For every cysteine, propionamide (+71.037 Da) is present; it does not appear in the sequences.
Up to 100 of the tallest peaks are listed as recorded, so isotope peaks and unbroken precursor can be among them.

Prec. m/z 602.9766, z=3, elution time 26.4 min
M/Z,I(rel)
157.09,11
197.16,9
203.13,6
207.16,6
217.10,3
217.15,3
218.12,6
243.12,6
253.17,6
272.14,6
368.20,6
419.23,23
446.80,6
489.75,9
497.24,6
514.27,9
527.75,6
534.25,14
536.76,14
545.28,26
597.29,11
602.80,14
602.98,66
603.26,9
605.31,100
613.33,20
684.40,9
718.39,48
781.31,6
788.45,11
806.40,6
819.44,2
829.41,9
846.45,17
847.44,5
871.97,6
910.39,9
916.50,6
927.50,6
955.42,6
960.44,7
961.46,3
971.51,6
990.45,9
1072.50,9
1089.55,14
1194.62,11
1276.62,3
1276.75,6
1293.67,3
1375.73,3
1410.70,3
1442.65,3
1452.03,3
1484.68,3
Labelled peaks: 157.09 b2, 497.24 b5-NH3, 514.27 b5, 536.76 b10-NH3²⁺, 545.28 b10²⁺, 597.29 precursor-NH3³⁺, 602.98 precursor³⁺, 605.31 y5, 613.33 b6, 718.39 y6, 819.44 a8, 829.41 b8-H2O, 846.45 y7, 847.44 b8, 961.46 b9, 1072.50 b10-NH3, 1089.55 b10, 1194.62 y10, 1276.62 y11-NH3, 1293.67 y11
Top hit: VGDNKVAYNQIADIMR
Certainty: 90%
Could also be: none close
Modified residues: none
Molecular formula: C77H127N23O25S
Calculated monoisotopic mass: 1805.9094 Da
Precursor error: -0.8 ppm
Matched intensity: 62%
Bond coverage: 7 of 15
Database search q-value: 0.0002
From protein: Myosin, light chain 1, alkali; skeletal, fast (myl1, A0A8C4DMM2)
Observed mass: 1805.908 Da
Order not fixed by the main ion series: V1-G2, D3-K5, A7-Y8, A12-R16

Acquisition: Derived from Dicentrarchus labrax. Recorded for this sample: run type: pooled QC. The protein sample was treated with trypsin for digestion. Instrument = TripleTOF 5600.